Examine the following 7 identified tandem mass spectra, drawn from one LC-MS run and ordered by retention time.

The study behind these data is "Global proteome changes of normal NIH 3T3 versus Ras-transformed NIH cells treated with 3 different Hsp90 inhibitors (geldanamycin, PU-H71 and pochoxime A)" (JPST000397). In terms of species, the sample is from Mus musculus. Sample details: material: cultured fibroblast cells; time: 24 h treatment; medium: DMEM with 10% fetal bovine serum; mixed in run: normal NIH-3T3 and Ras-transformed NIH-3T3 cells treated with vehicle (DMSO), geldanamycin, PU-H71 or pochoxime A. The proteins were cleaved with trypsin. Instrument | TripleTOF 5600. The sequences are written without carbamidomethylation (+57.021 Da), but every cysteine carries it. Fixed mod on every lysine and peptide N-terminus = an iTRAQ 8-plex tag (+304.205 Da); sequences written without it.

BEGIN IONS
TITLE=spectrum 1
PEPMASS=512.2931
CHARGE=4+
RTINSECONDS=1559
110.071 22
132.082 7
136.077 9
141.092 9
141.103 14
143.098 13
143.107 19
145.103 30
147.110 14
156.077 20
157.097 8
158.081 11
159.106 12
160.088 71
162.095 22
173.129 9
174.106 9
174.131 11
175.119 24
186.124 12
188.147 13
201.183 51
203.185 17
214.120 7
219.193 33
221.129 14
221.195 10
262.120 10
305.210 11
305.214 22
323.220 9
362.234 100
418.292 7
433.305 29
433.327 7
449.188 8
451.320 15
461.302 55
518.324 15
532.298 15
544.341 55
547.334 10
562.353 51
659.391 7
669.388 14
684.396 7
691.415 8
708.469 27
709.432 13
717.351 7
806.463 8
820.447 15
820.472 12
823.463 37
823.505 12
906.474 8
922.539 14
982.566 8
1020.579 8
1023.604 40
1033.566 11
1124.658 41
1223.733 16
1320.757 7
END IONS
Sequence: GVTFNVTTVDTKR
Certainty: 90%
What each peak is: y1 (175.12) | int. NV-28 (186.12) | int. NV (214.12) | int. FN (262.12) | tag ion (305.21) | b1 (362.23) | a2 (433.31) | b2 (461.30) | b3-18 (544.34) | b3 (562.35) | y9(2+) (669.39) | b4-18 (691.42) | y3 (708.47) | b4 (709.43) | y4-17 (806.46) | b5 (823.46) | y4 (823.51) | b6 (922.54) | y6 (1023.60) | y7 (1124.66) | y8 (1223.73) | y9-17 (1320.76)

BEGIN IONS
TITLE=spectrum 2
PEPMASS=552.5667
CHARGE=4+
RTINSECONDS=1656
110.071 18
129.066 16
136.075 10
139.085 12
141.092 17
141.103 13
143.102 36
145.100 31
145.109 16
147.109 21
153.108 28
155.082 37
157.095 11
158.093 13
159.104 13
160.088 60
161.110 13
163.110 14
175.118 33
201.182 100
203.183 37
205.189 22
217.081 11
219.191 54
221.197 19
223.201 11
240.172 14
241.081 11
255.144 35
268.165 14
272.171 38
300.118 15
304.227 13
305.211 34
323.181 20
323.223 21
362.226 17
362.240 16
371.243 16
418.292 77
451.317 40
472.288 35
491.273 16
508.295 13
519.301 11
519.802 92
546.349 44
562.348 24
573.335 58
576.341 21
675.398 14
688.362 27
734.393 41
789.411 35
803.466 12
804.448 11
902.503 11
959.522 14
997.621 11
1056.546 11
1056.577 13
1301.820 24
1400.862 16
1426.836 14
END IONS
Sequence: GEKDIPGLTDTTVPR
Certainty: 99%
What each peak is: y1-17 (158.09) | y1 (175.12) | y2-17 (255.14) | int. IPG (268.17) | y2 (272.17) | tag ion (305.21) | b1 (362.24) | y3 (371.24) | y4 (472.29) | b2 (491.27) | b4(2+) (519.80) | y5 (573.34) | b5(2+) (576.34) | y6 (688.36) | y7 (789.41) | y8 (902.50) | y9 (959.52) | y10 (1056.58) | b8-18 (1400.86)

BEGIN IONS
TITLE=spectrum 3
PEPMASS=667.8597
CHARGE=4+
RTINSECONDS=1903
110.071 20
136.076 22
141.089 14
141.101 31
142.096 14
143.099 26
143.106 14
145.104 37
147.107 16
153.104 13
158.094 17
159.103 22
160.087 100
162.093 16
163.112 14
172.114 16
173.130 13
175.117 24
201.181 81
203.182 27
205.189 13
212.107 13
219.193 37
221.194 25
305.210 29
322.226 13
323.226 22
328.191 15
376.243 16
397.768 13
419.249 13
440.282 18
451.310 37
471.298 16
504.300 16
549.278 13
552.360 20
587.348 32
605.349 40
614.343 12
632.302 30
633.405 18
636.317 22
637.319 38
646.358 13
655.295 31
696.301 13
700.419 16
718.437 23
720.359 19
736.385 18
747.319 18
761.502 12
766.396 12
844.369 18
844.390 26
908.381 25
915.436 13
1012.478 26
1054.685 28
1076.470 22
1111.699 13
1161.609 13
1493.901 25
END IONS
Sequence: KGFIGPGIDVPAPDM[+15.9949]STGER
Certainty: 90%
What each peak is: y1-17 (158.09) | y1 (175.12) | tag ion (305.21) | b2(2+) (397.77) | b3(2+) (471.30) | y6-64 (632.30) | b7(2+) (633.41) | y6 (696.30) | y8 (908.38) | b4 (1054.69) | y10 (1076.47) | b5 (1111.70) | b9 (1493.90)

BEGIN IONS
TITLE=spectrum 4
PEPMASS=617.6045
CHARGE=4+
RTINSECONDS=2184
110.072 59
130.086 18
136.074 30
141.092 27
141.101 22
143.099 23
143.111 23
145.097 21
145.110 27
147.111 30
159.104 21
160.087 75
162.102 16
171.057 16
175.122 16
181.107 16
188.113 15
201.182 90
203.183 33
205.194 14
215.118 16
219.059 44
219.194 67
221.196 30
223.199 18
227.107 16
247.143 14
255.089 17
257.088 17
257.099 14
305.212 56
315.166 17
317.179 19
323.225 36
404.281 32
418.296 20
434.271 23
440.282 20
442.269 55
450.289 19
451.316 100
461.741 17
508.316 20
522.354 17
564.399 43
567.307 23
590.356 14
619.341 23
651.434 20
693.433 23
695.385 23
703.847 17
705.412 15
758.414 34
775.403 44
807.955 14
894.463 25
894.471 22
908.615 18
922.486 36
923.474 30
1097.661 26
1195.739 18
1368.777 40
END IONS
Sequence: LNRLPAAGVGDM[+15.9949]VMATVK
Certainty: 85%
Alternative assignments: LNRLPAAGVGDMVM[+15.9949]ATVK, 5%
What each peak is (first sequence): tag ion (305.21) | b1 (418.30) | y1 (451.32) | b9-17(2+) (590.36) | y3 (651.43) | b12(2+) (758.41) | b13(2+) (807.96) | b8 (1097.66) | b11 (1368.78)

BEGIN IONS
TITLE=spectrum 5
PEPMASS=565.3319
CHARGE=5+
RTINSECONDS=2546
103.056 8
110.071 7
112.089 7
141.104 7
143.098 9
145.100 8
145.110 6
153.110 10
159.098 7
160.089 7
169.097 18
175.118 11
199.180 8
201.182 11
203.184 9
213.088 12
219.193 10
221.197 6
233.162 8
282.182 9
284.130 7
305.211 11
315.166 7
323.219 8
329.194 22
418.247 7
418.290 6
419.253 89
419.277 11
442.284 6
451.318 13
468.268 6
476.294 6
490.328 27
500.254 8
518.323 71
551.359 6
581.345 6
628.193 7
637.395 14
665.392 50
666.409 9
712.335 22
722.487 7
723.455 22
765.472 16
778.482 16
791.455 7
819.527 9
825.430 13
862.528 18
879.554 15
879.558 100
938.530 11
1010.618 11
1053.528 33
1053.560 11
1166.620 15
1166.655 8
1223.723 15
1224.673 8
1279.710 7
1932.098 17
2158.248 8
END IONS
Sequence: NVFIIGATNRPDIIDPAILRPGR
Certainty: 90%
What each peak is: immonium R-17 (112.09) | y1 (175.12) | int. PAI (282.18) | tag ion (305.21) | y3 (329.19) | b1 (419.25) | y4-17 (468.27) | a2 (490.33) | b2 (518.32) | y5-17 (581.35) | a3 (637.40) | b3 (665.39) | y7-17 (765.47) | b4 (778.48) | y8-17 (862.53) | y8 (879.55) | y18 (1932.10) | y20 (2158.25)

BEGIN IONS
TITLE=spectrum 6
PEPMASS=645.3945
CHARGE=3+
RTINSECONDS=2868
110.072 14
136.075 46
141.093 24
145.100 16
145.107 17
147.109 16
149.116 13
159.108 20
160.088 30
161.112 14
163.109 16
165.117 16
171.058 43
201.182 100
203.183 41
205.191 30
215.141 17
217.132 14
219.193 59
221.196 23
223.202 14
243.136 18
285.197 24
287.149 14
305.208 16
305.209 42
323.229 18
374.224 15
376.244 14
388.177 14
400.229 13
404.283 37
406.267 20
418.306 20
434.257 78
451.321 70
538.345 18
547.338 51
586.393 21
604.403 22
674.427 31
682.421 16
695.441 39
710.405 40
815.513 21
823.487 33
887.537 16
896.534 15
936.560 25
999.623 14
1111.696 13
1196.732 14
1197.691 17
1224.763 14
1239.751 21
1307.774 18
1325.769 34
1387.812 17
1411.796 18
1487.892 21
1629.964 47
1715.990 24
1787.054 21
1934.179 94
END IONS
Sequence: ELYLLFRPFK
Certainty: 99%
What each peak is: immonium Y (136.08) | a1 (406.27) | b1 (434.26) | y1 (451.32) | b2 (547.34) | y3 (695.44) | b3 (710.41) | b4 (823.49) | b5 (936.56) | y6 (1111.70) | y7 (1224.76) | b7 (1239.75) | prec (1934.18)

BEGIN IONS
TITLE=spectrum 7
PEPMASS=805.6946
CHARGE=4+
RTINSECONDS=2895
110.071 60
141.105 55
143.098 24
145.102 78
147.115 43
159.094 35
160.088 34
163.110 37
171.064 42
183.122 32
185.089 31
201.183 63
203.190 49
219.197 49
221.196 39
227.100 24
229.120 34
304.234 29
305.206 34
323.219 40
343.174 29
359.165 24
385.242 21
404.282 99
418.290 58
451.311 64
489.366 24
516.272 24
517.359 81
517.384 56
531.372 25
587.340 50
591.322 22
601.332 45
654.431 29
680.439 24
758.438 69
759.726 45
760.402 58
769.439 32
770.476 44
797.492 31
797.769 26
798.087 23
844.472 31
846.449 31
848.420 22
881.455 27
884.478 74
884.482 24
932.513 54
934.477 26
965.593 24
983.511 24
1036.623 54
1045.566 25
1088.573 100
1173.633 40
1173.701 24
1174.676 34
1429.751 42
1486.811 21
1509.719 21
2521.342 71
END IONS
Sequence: VIHDNFGIVEGLM[+15.9949]TTVHAITATQK
Certainty: 90%
What each peak is: immonium H (110.07) | b1 (404.28) | y1 (451.31) | a2 (489.37) | b2 (517.36) | y8(2+) (587.34) | b3 (654.43) | b4 (769.44) | y6 (965.59) | y7 (1036.62) | y8 (1173.70)